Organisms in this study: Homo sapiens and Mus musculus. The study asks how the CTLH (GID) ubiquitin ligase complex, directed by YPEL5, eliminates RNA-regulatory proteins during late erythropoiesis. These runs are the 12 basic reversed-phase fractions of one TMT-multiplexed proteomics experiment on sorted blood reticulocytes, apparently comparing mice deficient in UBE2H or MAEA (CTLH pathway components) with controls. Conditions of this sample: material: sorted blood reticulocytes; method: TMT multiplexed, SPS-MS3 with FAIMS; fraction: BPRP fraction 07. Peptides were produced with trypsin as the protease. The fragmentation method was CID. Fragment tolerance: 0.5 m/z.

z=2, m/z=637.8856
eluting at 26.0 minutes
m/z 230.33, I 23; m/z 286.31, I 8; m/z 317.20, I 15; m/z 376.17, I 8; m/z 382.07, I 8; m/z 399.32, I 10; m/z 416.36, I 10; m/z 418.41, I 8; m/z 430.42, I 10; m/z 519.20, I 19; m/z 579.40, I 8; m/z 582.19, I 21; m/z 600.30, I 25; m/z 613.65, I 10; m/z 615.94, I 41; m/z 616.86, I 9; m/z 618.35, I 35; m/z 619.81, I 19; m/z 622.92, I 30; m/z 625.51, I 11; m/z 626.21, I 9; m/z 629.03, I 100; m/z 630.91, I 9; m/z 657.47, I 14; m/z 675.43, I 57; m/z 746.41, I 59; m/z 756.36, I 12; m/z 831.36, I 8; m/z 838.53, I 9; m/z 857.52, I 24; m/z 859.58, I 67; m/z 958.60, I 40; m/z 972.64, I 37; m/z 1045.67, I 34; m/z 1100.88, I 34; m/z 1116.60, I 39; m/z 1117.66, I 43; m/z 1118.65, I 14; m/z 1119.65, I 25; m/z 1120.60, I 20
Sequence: [TMT6plex]-STTVQLIQR 50%; alternatively [TMT6plex]-STTVQLLQR 50%
The sequence fits with Ile and with Leu.
Fragment matches (best match): 629.03 precursor-H2O^2+ | 859.58 b6 | 746.41 b5 | 958.60 y8 | 972.64 b7 | 618.35 b4 | 600.30 b4-H2O | 857.52 y7 | 519.20 b3 | 317.20 b1 | 657.47 y5 | 756.36 y6 | 399.32 y3-NH3 | 416.36 y3 | 418.41 b2 | 286.31 y2-NH3